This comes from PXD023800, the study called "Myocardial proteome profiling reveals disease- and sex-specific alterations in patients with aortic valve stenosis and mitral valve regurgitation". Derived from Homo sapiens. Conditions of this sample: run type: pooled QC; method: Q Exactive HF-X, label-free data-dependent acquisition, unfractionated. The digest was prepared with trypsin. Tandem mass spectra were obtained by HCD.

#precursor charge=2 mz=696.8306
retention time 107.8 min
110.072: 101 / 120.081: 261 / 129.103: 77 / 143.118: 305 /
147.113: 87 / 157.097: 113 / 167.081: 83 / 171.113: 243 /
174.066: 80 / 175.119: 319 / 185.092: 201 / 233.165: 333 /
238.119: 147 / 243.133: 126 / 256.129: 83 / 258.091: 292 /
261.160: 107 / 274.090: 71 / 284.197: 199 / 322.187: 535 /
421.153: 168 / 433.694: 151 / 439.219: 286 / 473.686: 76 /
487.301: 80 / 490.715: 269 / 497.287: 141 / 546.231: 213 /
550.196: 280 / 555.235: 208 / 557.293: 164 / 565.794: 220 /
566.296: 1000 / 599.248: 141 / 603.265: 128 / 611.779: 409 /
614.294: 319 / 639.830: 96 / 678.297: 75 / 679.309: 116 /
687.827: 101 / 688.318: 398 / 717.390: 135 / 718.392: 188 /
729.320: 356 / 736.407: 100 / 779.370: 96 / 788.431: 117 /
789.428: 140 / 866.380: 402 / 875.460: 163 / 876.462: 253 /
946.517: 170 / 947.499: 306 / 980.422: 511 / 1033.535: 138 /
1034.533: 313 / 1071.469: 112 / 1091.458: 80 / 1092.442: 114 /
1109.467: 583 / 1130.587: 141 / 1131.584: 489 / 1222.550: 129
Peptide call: GLIENHDYEFR
Chance of being right: 99%
Modifications: none | Calculated monoisotopic mass: 1391.6470 Da | Precursor mass error: -0.2 ppm | Intensity explained: 48% | Bond coverage: 8 of 10 | From protein: Titin (TTN, Q8WZ42) | Taxon: Homo sapiens | Specificity: one end was not made by the enzyme | Order taken from the database: G1-L2, Y8-E9
Matched peaks: y1 = 175.119 | y2 = 322.187 | y4 = 614.294 | y5 = 729.320 | y6 = 866.380 | y6++ = 433.694 | y7 = 980.422 | y7++ = 490.715 | y8 = 1109.467 | y8++ = 555.235 | y9 = 1222.550 | y9++ = 611.779 | b2 = 171.113 | b3 = 284.197 | b7 = 779.370 | b9 = 1071.469 | y8-H2O = 1091.458 | y8-NH3 = 1092.442 | y8-H2O++ = 546.231 | y9-NH3++ = 603.265 | a2 = 143.118 | precursor-H2O++ = 687.827 | precursor-NH3++ = 688.318 | int(IE) = 243.133 | imm. H = 110.072 | imm. F = 120.081